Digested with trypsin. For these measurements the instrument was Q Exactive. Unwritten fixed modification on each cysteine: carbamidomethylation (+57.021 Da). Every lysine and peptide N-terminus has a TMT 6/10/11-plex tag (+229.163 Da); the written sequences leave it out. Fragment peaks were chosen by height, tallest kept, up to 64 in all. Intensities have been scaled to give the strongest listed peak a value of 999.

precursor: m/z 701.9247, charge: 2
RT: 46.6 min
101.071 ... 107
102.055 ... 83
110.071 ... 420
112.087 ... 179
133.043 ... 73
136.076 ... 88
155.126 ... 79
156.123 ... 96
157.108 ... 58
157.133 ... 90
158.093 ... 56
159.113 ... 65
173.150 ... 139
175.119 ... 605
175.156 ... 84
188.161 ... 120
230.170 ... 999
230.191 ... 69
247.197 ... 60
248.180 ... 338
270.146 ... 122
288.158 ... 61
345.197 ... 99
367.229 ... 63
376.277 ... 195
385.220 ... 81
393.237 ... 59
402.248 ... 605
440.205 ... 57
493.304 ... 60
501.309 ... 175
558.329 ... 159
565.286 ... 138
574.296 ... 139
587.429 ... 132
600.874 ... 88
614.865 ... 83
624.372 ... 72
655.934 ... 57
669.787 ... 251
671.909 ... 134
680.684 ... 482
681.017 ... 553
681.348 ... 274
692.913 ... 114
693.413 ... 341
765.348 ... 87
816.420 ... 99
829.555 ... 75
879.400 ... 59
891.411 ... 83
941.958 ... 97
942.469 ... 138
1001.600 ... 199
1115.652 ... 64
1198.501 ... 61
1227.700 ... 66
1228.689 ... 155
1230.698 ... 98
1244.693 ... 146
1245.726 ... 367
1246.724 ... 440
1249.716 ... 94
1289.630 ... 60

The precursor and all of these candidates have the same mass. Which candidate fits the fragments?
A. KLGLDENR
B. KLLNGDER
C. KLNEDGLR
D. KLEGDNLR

D
b and y ions with a match: 4 for A, 4 for B, 6 for C and 11 for D.

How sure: 90%
Peak assignments:
| m/z | ion |
|---|---|
| 102.06 | immonium E |
| 112.09 | immonium R-NH3 |
| 157.11 | y1-H2O+ |
| 158.09 | y1-NH3+ |
| 175.12 | y1+ |
| 230.17 | tag ion |
| 385.22 | y3-NH3+ |
| 402.25 | y3+ |
| 501.31 | b5++ |
| 558.33 | b6++ |
| 574.30 | y5+ |
| 587.43 | b1+ |
| 614.87 | b7++ |
| 692.91 | parent-H2O++ |
| 693.41 | parent-NH3++ |
| 816.42 | y7+ |
| 829.56 | b3+ |
| 1001.60 | b5+ |
| 1115.65 | b6+ |